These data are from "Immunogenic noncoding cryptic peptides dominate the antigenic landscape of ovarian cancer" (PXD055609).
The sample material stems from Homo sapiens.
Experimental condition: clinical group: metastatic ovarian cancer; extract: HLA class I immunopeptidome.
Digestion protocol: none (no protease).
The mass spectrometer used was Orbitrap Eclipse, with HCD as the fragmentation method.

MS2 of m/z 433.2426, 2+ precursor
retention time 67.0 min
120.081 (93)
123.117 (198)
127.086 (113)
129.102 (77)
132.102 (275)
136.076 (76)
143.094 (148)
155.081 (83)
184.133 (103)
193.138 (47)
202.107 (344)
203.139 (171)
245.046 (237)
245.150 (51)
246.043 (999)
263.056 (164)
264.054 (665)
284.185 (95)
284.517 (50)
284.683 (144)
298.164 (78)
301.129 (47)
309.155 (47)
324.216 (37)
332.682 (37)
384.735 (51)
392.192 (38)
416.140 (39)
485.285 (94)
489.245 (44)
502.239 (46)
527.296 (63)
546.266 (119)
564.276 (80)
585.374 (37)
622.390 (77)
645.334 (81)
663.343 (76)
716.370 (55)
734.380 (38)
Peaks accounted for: 132.102 [y(1) +L] | 203.139 [y(2) +A] | 155.081 [b(2) +GP] | 309.155 [b(4) +PG] | 564.276 [b(7) +PGT] | 663.343 [b(8) +V] | 734.380 [b(9) +A] | 546.266 [b(7)-18] | 645.334 [b(8)-18] | 716.370 [b(9)-18] | 127.086 [a(2)]
Proposed sequence: GPPGPGTVAL [secure]
Modified residues: none
Error: +0.1 ppm
Share of listed intensity explained: 21%
Bond coverage: 5 of 9
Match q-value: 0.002
From protein: Zinc finger and BTB domain-containing protein 47 (ZBTB47, Q9UFB7)
Residues: 115-124
Protein's organism: Homo sapiens
Precursor neutral mass: 864.471 Da
Order taken from the database: G1-P2, P3-G4, P5-T7